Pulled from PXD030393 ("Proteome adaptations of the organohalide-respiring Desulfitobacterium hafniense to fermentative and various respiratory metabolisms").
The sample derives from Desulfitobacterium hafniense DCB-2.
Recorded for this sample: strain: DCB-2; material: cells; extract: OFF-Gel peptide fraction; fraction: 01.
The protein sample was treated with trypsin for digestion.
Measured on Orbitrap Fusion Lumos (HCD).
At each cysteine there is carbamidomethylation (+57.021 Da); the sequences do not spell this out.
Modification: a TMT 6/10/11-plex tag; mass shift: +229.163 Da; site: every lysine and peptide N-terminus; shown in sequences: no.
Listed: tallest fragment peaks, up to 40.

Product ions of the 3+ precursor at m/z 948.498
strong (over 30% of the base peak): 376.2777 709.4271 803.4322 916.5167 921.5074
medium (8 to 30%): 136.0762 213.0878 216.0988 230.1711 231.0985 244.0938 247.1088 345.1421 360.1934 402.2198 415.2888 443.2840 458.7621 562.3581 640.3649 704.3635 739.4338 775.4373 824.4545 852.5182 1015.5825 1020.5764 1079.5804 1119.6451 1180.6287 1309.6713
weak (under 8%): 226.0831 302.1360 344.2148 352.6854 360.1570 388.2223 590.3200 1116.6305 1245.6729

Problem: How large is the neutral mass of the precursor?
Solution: It comes to 2842.472 Da, via (m/z − 1.00728) × 3.

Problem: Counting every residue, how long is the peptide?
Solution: Residues: 21.

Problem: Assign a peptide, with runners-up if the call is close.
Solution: NVM(+15.99)GGVLYTEATNEVVPDFWK (almost certain, 99%)

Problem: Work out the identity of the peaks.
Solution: imm. Y (136.0762), PD internal (213.0878), TN internal (216.0988), NE-H2O internal (226.0831), cleaved tag (230.1711), TE internal (231.0985), NE internal (244.0938), TEA internal (302.1360), b1 (344.2148), TNE internal (345.1421), PDF internal (360.1570), y1 (376.2777), a2 (415.2888), b2 (443.2840), y2 (562.3581), b3 (590.3200), b5-CH4SO (640.3649), b5 (704.3635), y3 (709.4271), b6-CH4SO (739.4338), a6 (775.4373), b6 (803.4322), y4 (824.4545), b7-CH4SO (852.5182), b7 (916.5167), y5 (921.5074), b8-CH4SO (1015.5825), y6 (1020.5764), b8 (1079.5804), b9-CH4SO (1116.6305), y7 (1119.6451), b9 (1180.6287), b10-CH4SO (1245.6729), b10 (1309.6713)

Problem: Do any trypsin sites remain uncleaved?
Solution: Missed cleavages: none.